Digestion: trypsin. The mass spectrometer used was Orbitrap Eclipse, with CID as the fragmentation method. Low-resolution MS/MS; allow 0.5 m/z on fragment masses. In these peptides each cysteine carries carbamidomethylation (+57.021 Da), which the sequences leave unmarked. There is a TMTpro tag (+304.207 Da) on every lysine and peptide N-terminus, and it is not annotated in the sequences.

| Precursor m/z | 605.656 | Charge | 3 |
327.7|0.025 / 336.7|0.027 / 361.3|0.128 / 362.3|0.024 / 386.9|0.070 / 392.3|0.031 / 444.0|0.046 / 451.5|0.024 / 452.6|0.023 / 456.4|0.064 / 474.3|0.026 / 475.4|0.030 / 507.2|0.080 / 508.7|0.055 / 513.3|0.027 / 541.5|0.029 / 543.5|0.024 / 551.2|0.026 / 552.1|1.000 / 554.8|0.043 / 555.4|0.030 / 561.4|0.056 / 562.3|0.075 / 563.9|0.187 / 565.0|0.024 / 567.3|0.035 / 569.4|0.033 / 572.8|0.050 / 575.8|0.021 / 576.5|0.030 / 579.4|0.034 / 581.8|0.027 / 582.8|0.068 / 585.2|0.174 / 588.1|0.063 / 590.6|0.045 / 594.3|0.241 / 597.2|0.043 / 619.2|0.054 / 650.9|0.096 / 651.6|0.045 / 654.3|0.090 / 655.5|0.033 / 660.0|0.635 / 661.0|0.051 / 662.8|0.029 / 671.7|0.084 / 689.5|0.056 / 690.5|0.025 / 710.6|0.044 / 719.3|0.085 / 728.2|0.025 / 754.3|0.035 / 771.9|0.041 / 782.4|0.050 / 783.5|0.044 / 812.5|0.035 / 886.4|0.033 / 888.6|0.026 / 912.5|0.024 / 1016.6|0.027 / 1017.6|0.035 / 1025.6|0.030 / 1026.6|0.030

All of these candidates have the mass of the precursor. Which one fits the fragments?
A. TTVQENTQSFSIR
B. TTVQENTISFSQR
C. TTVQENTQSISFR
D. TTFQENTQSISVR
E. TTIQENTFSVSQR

The answer is D, TTFQENTQSISVR. Matched b and y ions stand at 2 for A, 2 for B, 2 for C, 10 for D and 3 for E.

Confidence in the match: 0.99
Assigned peaks: {"361.3": "y3", "474.3": "y4", "561.4": "y5", "689.5": "y6", "507.2": "b2", "654.3": "b3", "782.4": "b4", "1025.6": "b6", "563.9": "b7 2+", "671.7": "b9 2+", "719.3": "b10-H2O 2+ or b10-NH3 2+", "362.3": "y3 M+1", "690.5": "y6 M+1"}